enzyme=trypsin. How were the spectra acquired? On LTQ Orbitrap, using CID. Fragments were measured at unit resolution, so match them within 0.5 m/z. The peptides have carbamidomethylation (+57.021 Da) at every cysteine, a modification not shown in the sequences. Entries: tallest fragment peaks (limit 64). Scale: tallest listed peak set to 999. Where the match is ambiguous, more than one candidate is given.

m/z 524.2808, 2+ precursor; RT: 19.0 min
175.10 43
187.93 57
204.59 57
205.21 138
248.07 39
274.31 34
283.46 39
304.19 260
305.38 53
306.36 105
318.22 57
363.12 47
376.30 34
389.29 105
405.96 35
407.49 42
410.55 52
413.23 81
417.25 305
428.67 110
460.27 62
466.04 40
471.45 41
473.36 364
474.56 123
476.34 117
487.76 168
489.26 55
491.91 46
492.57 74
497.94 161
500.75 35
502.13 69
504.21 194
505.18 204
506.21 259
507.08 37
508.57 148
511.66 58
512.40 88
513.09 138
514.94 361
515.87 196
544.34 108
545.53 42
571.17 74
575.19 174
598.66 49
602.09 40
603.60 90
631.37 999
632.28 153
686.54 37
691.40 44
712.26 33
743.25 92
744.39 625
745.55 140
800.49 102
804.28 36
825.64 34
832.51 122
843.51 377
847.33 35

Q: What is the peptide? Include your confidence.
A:
- GM(ox)VLSAPGATK	confident

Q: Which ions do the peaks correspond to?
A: 205.21 [b2], 248.07 [y2], 304.19 [b3], 376.30 [y4], 389.29 [a4], 417.25 [b4], 473.36 [y5], 504.21 [b5], 514.94 [p-H2O 2+], 544.34 [y6], 545.53 [y6 M+1], 575.19 [b6], 631.37 [y7], 632.28 [y7 M+1], 744.39 [y8], 745.55 [y8 M+1], 800.49 [b9], 843.51 [y9]

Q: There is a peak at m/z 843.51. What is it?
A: m/z 843.51 is identified as y9, representing the last 9 residues (VLSAPGATK), charge 1+.

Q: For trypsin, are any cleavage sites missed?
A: None were missed.

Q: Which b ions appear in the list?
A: b2, b3, b4, b5, b6 and b9.